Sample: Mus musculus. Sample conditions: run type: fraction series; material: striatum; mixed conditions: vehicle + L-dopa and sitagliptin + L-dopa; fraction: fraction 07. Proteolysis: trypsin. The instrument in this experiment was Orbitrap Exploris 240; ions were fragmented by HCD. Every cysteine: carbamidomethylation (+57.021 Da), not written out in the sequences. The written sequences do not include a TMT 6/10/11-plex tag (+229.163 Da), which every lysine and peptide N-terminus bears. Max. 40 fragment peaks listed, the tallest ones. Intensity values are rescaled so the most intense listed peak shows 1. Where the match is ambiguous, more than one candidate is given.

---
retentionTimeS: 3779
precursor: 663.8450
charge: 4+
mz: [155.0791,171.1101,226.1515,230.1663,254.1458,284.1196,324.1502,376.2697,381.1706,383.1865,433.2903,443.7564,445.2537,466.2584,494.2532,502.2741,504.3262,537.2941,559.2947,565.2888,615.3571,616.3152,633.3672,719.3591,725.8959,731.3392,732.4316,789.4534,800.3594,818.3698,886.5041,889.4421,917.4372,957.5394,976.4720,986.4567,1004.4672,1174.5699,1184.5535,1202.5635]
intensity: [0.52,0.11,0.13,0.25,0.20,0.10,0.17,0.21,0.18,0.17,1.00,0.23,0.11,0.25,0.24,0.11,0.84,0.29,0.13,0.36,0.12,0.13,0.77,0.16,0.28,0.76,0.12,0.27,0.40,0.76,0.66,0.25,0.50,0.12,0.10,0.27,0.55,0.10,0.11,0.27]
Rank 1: SQGGGDSVSPTPPEGLAPGVEAGK [0.99]
Molecular formula: C108[13C]8H188N28[15N]2O40
Calculated monoisotopic mass: 2651.3808 Da
Precursor error: -11.3 ppm
Intensity explained: 93%
Cleavages seen: 17 of 23
Organism: Mus musculus
Residues the ladder does not order: S1-Q2, P10-T11, P12-L16
What each peak is:
ion	m/z
internal PG	155.0791
internal GL	171.1101
tag ion	230.1663
internal PGV	254.1458
internal PEG	284.1196
internal PPE	324.1502
y1	376.2697
internal PPEG	381.1706
internal SPTP	383.1865
y2	433.2903
y7^2+	443.7564
b2	445.2537
internal PPEGL	494.2532
b3	502.2741
y3	504.3262
b4	559.2947
internal PPEGLA	565.2888
y4-H2O	615.3571
b5	616.3152
y4	633.3672
y13^2+	725.8959
b6	731.3392
y5	732.4316
y6	789.4534
b7-H2O	800.3594
b7	818.3698
y7	886.5041
a8	889.4421
b8	917.4372
y8	957.5394
a9	976.4720
b9-H2O	986.4567
b9	1004.4672
a11	1174.5699
b11-H2O	1184.5535
b11	1202.5635